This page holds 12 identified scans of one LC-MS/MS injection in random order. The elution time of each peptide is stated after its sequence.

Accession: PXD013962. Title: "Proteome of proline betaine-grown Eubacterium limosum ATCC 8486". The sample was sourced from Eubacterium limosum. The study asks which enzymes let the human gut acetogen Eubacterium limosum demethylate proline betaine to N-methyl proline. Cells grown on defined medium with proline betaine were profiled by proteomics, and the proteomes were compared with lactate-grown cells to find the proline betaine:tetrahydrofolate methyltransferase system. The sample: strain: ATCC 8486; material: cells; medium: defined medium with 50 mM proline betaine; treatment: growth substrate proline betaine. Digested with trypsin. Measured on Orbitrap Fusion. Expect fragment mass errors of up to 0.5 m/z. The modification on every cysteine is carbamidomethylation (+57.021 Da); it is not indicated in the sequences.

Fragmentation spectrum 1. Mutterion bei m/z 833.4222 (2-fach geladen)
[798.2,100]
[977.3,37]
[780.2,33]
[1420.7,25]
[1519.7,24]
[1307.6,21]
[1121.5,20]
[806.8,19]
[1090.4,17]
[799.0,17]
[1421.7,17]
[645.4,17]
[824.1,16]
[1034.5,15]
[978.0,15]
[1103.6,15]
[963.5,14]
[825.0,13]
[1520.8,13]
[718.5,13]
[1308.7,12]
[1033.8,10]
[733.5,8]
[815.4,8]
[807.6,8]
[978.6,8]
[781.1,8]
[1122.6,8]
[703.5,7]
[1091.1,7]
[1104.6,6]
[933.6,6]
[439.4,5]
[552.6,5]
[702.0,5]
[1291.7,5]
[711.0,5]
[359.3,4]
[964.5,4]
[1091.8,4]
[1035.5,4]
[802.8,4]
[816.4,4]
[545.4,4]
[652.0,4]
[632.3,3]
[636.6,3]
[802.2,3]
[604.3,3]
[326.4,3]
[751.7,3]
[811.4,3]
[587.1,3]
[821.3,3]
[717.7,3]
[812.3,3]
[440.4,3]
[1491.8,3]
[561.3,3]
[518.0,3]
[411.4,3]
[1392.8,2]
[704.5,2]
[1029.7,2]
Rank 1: RFNWETEASWLVK
Confidence in the match: near certain
Alternative assignments: none in contention
Fragment assignments: 359.3 [y3+], 545.4 [y4+], 632.3 [y5+], 703.5 [y6+], 933.6 [y8+], 604.3 [b4+], 733.5 [b5+], 963.5 [b7+], 1034.5 [b8+], 1121.5 [b9+], 561.3 [b9++], 1307.6 [b10+], 1420.7 [b11+], 1519.7 [b12+], 815.4 [y7-NH3+], 1103.6 [b9-H2O+], 704.5 [y6+ M+1], 964.5 [b7+ M+1], 1035.5 [b8+ M+1], 1122.6 [b9+ M+1], 1308.7 [b10+ M+1], 1421.7 [b11+ M+1], 1520.8 [b12+ M+1]
Eluted at 32.0 min

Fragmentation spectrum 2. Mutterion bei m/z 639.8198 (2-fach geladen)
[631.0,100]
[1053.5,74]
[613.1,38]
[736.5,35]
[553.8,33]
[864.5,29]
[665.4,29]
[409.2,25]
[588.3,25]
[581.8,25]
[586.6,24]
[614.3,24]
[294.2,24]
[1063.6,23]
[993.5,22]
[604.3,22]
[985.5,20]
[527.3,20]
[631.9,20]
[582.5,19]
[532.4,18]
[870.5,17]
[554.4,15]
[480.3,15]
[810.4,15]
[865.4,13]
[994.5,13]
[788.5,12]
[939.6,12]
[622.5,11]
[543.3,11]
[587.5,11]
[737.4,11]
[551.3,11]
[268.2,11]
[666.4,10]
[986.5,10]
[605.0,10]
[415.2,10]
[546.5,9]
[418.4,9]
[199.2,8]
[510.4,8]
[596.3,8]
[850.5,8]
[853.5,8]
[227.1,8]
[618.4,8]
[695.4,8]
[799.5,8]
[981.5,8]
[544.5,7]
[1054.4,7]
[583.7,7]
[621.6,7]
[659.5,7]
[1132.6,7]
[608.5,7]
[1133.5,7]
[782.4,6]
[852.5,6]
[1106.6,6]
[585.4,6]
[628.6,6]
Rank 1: ATLEQANAADFK
Confidence in the match: near certain
Alternative assignments: none in contention
Fragment assignments: 294.2 [y2+], 409.2 [y3+], 480.3 [y4+], 551.3 [y5+], 665.4 [y6+], 736.5 [y7+], 864.5 [y8+], 993.5 [y9+], 1106.6 [y10+], 553.8 [y10++], 604.3 [y11++], 415.2 [b4+], 543.3 [b5+], 799.5 [b8+], 870.5 [b9+], 985.5 [b10+], 1132.6 [b11+], 268.2 [b3-H2O+], 596.3 [b6-H2O+], 782.4 [b8-NH3+], 852.5 [b9-H2O+], 853.5 [b9-NH3+], 631.0 [prec-H2O++], 666.4 [y6+ M+1], 737.4 [y7+ M+1], 865.4 [y8+ M+1], 986.5 [b10+ M+1], 994.5 [y9+ M+1]
Eluted at 22.9 min

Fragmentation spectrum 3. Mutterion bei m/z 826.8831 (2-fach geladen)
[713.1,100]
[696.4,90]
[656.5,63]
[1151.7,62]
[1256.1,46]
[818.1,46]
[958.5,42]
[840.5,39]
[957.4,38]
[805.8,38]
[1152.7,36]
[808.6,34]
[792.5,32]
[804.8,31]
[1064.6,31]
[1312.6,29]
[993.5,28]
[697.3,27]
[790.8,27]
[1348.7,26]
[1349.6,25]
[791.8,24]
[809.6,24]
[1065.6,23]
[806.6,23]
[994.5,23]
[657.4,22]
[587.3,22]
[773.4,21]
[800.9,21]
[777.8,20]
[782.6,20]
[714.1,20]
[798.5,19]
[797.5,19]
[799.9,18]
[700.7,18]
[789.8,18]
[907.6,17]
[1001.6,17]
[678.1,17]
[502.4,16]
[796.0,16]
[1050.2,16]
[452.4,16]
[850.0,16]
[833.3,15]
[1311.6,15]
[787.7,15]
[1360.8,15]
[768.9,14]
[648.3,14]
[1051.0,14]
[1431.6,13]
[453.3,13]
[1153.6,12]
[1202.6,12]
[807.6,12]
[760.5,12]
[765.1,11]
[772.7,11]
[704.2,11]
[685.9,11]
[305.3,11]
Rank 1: VEICSACHPFFTGK
Confidence in the match: near certain
Alternative assignments: none in contention
Fragment assignments: 305.3 [y3+], 452.4 [y4+], 696.4 [y6+], 993.5 [y8+], 1064.6 [y9+], 1151.7 [y10+], 1311.6 [y11+], 656.5 [y11++], 713.1 [y12++], 502.4 [b4+], 957.4 [b8+], 1348.7 [b11+], 1431.6 [b12-H2O+], 818.1 [prec-H2O++], 697.3 [y6+ M+1], 994.5 [y8+ M+1], 1065.6 [y9+ M+1], 1152.7 [y10+ M+1], 1349.6 [b11+ M+1]
Eluted at 25.7 min

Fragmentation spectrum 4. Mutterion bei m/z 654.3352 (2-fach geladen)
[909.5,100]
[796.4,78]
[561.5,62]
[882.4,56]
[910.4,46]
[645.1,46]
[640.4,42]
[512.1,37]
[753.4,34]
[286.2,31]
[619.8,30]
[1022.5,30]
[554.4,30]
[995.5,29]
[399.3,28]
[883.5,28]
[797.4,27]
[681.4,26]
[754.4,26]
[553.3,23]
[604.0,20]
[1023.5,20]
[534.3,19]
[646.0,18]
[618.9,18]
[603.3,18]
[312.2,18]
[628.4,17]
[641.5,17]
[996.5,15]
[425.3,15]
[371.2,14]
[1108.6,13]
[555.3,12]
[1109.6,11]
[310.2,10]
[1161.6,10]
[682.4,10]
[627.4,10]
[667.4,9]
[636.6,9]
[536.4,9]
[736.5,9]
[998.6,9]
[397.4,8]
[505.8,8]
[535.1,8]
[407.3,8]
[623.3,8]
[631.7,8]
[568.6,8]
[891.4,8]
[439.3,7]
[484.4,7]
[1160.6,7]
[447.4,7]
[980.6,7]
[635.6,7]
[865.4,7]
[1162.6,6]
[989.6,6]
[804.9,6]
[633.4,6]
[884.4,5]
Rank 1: ADVIIDFSHYK
Confidence in the match: near certain
Alternative assignments: none in contention
Fragment assignments: 310.2 [y2+], 447.4 [y3+], 534.3 [y4+], 681.4 [y5+], 796.4 [y6+], 909.5 [y7+], 1022.5 [y8+], 512.1 [y8++], 561.5 [y9++], 618.9 [y10++], 286.2 [b3+], 399.3 [b4+], 627.4 [b6+], 998.6 [b9+], 1161.6 [b10+], 891.4 [y7-H2O+], 980.6 [b9-H2O+], 371.2 [a4+], 484.4 [a5+], 645.1 [prec-H2O++], 535.1 [y4+ M+1], 682.4 [y5+ M+1], 797.4 [y6+ M+1], 910.4 [y7+ M+1], 1023.5 [y8+ M+1], 1162.6 [b10+ M+1]
Eluted at 28.3 min

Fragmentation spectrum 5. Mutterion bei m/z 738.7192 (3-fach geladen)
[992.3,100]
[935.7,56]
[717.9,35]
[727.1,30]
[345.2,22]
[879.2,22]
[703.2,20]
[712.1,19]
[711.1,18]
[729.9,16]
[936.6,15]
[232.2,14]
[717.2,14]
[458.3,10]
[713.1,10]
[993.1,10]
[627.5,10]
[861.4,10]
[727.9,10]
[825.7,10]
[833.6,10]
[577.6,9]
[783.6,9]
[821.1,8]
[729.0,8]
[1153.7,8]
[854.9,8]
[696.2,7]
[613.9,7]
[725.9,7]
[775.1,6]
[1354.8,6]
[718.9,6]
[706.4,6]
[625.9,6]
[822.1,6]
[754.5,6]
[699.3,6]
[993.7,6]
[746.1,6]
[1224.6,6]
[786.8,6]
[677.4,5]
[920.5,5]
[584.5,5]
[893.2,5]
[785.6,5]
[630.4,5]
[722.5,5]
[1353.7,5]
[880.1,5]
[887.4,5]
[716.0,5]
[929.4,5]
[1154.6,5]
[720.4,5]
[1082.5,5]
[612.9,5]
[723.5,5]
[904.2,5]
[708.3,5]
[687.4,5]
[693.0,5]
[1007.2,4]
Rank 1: LAEAEIINDLAAEGSCVIIGR
Confidence in the match: near certain
Alternative assignments: none in contention
Fragment assignments: 232.2 [y2+], 345.2 [y3+], 458.3 [y4+], 717.2 [y6+], 861.4 [y8+], 627.5 [b6+], 1082.5 [b10+], 1153.7 [b11+], 577.6 [b11++], 1224.6 [b12+], 612.9 [b12++], 1353.7 [b13+], 677.4 [b13++], 879.2 [b17++], 935.7 [b18++], 992.3 [b19++], 1154.6 [b11+ M+1]
Eluted at 39.1 min

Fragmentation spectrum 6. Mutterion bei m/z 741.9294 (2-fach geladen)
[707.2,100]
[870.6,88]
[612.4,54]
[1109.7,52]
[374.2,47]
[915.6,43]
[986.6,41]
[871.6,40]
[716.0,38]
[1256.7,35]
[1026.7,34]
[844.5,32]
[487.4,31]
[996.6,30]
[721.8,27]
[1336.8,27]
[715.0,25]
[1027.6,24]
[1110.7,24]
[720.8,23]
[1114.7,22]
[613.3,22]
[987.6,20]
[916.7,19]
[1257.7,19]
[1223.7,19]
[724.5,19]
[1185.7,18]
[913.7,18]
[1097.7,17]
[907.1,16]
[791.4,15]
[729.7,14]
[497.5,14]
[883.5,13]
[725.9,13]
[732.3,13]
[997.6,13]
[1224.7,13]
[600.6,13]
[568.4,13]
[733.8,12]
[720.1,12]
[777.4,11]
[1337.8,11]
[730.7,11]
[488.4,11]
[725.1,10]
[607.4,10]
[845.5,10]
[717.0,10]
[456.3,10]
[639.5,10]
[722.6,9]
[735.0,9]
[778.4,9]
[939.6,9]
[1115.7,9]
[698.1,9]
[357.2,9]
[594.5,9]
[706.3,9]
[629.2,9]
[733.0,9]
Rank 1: IIAAQAADELLNIK
Confidence in the match: near certain
Alternative assignments: none in contention
Fragment assignments: 374.2 [y3+], 487.4 [y4+], 600.6 [y5+], 844.5 [y7+], 915.6 [y8+], 986.6 [y9+], 1114.7 [y10+], 1185.7 [y11+], 1256.7 [y12+], 497.5 [b5+], 568.4 [b6+], 639.5 [b7+], 883.5 [b9+], 996.6 [b10+], 1109.7 [b11+], 1223.7 [b12+], 1336.8 [b13+], 733.0 [prec-H2O++], 488.4 [y4+ M+1], 845.5 [y7+ M+1], 916.7 [y8+ M+1], 987.6 [y9+ M+1], 997.6 [b10+ M+1], 1110.7 [b11+ M+1], 1115.7 [y10+ M+1], 1224.7 [b12+ M+1], 1257.7 [y12+ M+1], 1337.8 [b13+ M+1]
Eluted at 33.7 min

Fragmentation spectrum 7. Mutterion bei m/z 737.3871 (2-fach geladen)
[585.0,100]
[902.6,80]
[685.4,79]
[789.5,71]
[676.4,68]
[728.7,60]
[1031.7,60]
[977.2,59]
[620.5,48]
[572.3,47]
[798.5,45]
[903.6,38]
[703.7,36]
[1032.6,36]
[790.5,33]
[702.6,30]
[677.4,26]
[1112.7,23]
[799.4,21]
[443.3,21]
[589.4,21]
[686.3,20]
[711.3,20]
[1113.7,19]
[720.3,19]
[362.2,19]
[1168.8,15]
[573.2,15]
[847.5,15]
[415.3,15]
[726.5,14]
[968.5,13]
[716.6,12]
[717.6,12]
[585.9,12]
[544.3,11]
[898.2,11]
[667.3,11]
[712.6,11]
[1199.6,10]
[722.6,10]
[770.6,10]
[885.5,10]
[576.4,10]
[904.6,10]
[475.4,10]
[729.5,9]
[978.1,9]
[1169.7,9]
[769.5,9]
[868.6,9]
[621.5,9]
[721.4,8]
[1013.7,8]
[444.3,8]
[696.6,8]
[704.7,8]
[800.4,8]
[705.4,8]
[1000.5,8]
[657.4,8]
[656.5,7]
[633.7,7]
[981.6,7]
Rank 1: SFAHEIISNLSQK
Confidence in the match: near certain
Alternative assignments: none in contention
Fragment assignments: 362.2 [y3+], 475.4 [y4+], 589.4 [y5+], 676.4 [y6+], 789.5 [y7+], 902.6 [y8+], 1031.7 [y9+], 1168.8 [y10+], 585.0 [y10++], 620.5 [y11++], 443.3 [b4+], 572.3 [b5+], 685.4 [b6+], 798.5 [b7+], 885.5 [b8+], 1112.7 [b10+], 1199.6 [b11+], 667.3 [b6-H2O+], 981.6 [b9-H2O+], 415.3 [a4+], 544.3 [a5+], 657.4 [a6+], 728.7 [prec-H2O++], 444.3 [b4+ M+1], 573.2 [b5+ M+1], 677.4 [y6+ M+1], 686.3 [b6+ M+1], 790.5 [y7+ M+1], 799.4 [b7+ M+1], 903.6 [y8+ M+1], 1032.6 [y9+ M+1], 1113.7 [b10+ M+1], 1169.7 [y10+ M+1]
Eluted at 27.5 min

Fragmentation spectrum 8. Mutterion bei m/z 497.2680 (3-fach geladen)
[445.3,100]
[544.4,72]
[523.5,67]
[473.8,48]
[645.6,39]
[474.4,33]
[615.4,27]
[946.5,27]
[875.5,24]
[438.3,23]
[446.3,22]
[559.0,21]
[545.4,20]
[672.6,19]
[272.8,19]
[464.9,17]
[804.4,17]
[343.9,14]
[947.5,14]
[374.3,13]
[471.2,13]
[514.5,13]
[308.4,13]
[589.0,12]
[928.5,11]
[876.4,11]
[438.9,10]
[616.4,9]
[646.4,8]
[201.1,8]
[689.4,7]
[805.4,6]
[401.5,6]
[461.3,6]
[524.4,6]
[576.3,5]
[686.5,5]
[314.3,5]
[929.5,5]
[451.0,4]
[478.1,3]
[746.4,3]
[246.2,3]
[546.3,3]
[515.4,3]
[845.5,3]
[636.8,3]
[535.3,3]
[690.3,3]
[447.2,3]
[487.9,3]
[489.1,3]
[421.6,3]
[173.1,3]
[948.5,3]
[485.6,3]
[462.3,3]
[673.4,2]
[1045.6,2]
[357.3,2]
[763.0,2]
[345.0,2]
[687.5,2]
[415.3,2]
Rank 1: AELFDLDAAVAQVK
Confidence in the match: near certain
Alternative assignments: none in contention
Fragment assignments: 246.2 [y2+], 374.3 [y3+], 445.3 [y4+], 544.4 [y5+], 272.8 [y5++], 615.4 [y6+], 308.4 [y6++], 686.5 [y7+], 343.9 [y7++], 401.5 [y8++], 589.0 [y11++], 645.6 [y12++], 201.1 [b2+], 314.3 [b3+], 461.3 [b4+], 576.3 [b5+], 689.4 [b6+], 804.4 [b7+], 875.5 [b8+], 438.3 [b8++], 946.5 [b9+], 473.8 [b9++], 1045.6 [b10+], 523.5 [b10++], 559.0 [b11++], 672.6 [b13++], 357.3 [y3-NH3+], 928.5 [b9-H2O+], 464.9 [b9-H2O++], 514.5 [b10-H2O++], 173.1 [a2+], 446.3 [y4+ M+1], 462.3 [b4+ M+1], 545.4 [y5+ M+1], 616.4 [y6+ M+1], 687.5 [y7+ M+1], 690.3 [b6+ M+1], 805.4 [b7+ M+1], 876.4 [b8+ M+1], 929.5 [b9-H2O+ M+1], 947.5 [b9+ M+1]
Eluted at 34.1 min

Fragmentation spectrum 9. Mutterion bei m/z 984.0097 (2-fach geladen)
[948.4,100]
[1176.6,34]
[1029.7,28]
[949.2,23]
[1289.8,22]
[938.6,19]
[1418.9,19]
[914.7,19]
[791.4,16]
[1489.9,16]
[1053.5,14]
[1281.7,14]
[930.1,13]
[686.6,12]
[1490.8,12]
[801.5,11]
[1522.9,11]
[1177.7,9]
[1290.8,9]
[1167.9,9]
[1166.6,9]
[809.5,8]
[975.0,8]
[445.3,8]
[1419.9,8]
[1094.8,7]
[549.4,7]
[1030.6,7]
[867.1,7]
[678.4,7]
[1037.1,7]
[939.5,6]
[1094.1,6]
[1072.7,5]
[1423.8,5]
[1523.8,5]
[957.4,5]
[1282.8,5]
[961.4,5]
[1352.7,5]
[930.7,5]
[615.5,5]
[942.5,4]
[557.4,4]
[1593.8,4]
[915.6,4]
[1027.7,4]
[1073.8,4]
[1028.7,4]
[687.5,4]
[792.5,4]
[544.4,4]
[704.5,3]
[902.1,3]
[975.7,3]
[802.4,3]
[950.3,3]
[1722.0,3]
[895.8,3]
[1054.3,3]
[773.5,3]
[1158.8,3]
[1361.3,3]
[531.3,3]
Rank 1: SFDKAELFDLDAAVAQVK
Confidence in the match: near certain
Alternative assignments: none in contention
Fragment assignments: 445.3 [y4+], 544.4 [y5+], 615.5 [y6+], 686.6 [y7+], 801.5 [y8+], 914.7 [y9+], 1029.7 [y10+], 1176.6 [y11+], 1289.8 [y12+], 1418.9 [y13+], 1489.9 [y14+], 809.5 [y15++], 867.1 [y16++], 549.4 [b5+], 678.4 [b6+], 791.4 [b7+], 938.6 [b8+], 1053.5 [b9+], 1166.6 [b10+], 1281.7 [b11+], 1352.7 [b12+], 1423.8 [b13+], 1522.9 [b14+], 1593.8 [b15+], 1722.0 [b16+], 1158.8 [y11-H2O+], 531.3 [b5-H2O+], 773.5 [b7-H2O+], 687.5 [y7+ M+1], 792.5 [b7+ M+1], 802.4 [y8+ M+1], 915.6 [y9+ M+1], 939.5 [b8+ M+1], 1030.6 [y10+ M+1], 1054.3 [b9+ M+1], 1177.7 [y11+ M+1], 1282.8 [b11+ M+1], 1290.8 [y12+ M+1], 1419.9 [y13+ M+1], 1490.8 [y14+ M+1], 1523.8 [b14+ M+1]
Eluted at 33.5 min

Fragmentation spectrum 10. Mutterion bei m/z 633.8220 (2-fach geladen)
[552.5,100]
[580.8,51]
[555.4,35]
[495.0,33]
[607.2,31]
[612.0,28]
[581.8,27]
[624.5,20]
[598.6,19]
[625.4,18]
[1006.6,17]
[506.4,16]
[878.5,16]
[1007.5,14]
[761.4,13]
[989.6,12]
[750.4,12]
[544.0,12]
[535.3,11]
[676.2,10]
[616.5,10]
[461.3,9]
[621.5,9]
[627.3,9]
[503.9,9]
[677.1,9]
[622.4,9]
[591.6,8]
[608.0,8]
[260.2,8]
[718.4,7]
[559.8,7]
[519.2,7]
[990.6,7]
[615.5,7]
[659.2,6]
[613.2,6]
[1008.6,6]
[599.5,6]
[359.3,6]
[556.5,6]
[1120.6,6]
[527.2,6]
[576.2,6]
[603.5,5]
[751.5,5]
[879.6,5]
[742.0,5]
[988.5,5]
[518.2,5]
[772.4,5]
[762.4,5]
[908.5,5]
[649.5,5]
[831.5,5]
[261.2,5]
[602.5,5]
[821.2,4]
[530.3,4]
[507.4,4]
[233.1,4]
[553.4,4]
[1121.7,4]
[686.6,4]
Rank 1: YPQQEDFVLK
Confidence in the match: near certain
Alternative assignments: none in contention
Fragment assignments: 260.2 [y2+], 359.3 [y3+], 506.4 [y4+], 621.5 [y5+], 750.4 [y6+], 878.5 [y7+], 1006.6 [y8+], 503.9 [y8++], 552.5 [y9++], 261.2 [b2+], 761.4 [b6+], 908.5 [b7+], 1007.5 [b8+], 1120.6 [b9+], 603.5 [y5-H2O+], 988.5 [y8-H2O+], 495.0 [y8-H2O++], 233.1 [a2+], 989.6 [y8-NH3+ or b8-H2O+], 507.4 [y4+ M+1], 751.5 [y6+ M+1], 762.4 [b6+ M+1], 879.6 [y7+ M+1], 1008.6 [b8+ M+1], 1121.7 [b9+ M+1]
Eluted at 26.6 min

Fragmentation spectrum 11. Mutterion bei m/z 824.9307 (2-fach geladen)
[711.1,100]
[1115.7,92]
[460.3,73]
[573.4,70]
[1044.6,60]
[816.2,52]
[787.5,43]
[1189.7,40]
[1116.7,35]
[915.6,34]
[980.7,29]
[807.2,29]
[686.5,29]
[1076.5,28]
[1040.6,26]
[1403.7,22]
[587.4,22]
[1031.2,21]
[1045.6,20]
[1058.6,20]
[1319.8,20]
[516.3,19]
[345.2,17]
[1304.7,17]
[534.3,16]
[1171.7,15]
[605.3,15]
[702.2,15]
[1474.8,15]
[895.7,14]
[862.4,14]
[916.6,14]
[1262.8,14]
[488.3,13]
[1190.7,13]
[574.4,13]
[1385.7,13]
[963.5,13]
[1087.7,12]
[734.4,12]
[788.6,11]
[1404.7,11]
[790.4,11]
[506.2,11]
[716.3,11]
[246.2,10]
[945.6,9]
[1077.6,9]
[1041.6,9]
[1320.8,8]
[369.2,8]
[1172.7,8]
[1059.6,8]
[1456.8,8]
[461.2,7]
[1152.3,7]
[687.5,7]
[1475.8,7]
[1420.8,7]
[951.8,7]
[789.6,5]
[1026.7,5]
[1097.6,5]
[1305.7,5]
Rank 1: EVTGFAEQTILDVAR
Confidence in the match: near certain
Alternative assignments: none in contention
Fragment assignments: 246.2 [y2+], 345.2 [y3+], 460.3 [y4+], 573.4 [y5+], 686.5 [y6+], 787.5 [y7+], 915.6 [y8+], 1044.6 [y9+], 1115.7 [y10+], 1262.8 [y11+], 1319.8 [y12+], 1420.8 [y13+], 711.1 [y13++], 534.3 [b5+], 605.3 [b6+], 734.4 [b7+], 862.4 [b8+], 963.5 [b9+], 1076.5 [b10+], 1189.7 [b11+], 1304.7 [b12+], 1403.7 [b13+], 1474.8 [b14+], 1026.7 [y9-H2O+], 1097.6 [y10-H2O+], 369.2 [b4-H2O+], 516.3 [b5-H2O+], 587.4 [b6-H2O+], 716.3 [b7-H2O+], 945.6 [b9-H2O+], 1058.6 [b10-H2O+], 1171.7 [b11-H2O+], 1385.7 [b13-H2O+], 1456.8 [b14-H2O+], 506.2 [a5+], 816.2 [prec-H2O++], 461.2 [y4+ M+1], 574.4 [y5+ M+1], 687.5 [y6+ M+1], 788.6 [y7+ M+1], 916.6 [y8+ M+1], 1045.6 [y9+ M+1], 1077.6 [b10+ M+1], 1116.7 [y10+ M+1], 1190.7 [b11+ M+1], 1305.7 [b12+ M+1], 1320.8 [y12+ M+1], 1404.7 [b13+ M+1], 1475.8 [b14+ M+1]
Eluted at 33.5 min

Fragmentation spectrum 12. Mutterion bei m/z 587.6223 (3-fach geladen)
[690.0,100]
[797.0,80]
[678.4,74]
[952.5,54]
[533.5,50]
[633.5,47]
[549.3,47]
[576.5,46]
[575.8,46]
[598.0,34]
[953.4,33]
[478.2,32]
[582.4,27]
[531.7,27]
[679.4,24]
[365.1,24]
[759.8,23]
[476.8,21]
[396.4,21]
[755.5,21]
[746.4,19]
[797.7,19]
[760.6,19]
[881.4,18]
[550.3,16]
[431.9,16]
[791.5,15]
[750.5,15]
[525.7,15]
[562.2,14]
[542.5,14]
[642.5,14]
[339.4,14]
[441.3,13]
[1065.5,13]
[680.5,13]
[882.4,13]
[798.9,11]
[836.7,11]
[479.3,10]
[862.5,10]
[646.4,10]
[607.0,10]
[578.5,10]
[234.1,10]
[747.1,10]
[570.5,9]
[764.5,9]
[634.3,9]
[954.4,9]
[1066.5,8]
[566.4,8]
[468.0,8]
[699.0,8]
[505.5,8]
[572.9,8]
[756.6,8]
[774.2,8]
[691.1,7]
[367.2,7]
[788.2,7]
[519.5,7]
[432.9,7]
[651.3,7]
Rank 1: EINEHFEALEAIMSK
Confidence in the match: near certain
Alternative assignments: none in contention
Fragment assignments: 234.1 [y2+], 365.1 [y3+], 478.2 [y4+], 549.3 [y5+], 678.4 [y6+], 791.5 [y7+], 396.4 [y7++], 862.5 [y8+], 431.9 [y8++], 759.8 [y13++], 542.5 [b9++], 607.0 [b10++], 642.5 [b11++], 699.0 [b12++], 764.5 [b13++], 881.4 [b7-H2O+], 441.3 [b7-H2O++], 476.8 [b8-H2O++], 1065.5 [b9-H2O+], 533.5 [b9-H2O++], 598.0 [b10-H2O++], 633.5 [b11-H2O++], 690.0 [b12-H2O++], 755.5 [b13-H2O++], 798.9 [b14-H2O++], 479.3 [y4+ M+1], 550.3 [y5+ M+1], 679.4 [y6+ M+1], 882.4 [b7-H2O+ M+1], 1066.5 [b9-H2O+ M+1]
Eluted at 32.2 min